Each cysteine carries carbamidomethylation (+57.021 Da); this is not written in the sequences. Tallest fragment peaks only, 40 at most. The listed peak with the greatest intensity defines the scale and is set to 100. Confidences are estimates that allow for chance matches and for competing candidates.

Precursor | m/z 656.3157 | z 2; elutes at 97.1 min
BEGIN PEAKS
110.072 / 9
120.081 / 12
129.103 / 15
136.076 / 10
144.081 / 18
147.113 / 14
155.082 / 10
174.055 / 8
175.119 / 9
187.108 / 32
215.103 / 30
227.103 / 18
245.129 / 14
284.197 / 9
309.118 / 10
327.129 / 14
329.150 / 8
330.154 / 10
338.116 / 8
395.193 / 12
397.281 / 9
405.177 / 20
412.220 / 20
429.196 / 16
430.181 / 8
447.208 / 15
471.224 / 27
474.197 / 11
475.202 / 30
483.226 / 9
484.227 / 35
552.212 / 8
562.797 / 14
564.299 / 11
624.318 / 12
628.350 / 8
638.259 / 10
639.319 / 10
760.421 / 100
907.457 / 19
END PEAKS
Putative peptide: DVW[Trp->Kynurenin]M[Oxidation]PVTSASAK (about even)
Ions assigned: y1-H2O at 129.103, y1 at 147.113, a2 at 187.108, b2 at 215.103, b3 at 405.177, b4 at 552.212, y6 at 564.299, p-CH4SO(2+) at 624.318, y8 at 760.421, y9 at 907.457

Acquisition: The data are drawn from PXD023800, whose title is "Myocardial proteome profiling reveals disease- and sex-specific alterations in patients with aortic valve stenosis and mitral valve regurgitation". organism=Homo sapiens. The sample: run type: pooled QC; method: Q Exactive HF-X, label-free data-dependent acquisition, unfractionated. The peptides come from proteins digested with trypsin. Which fragmentation method? HCD.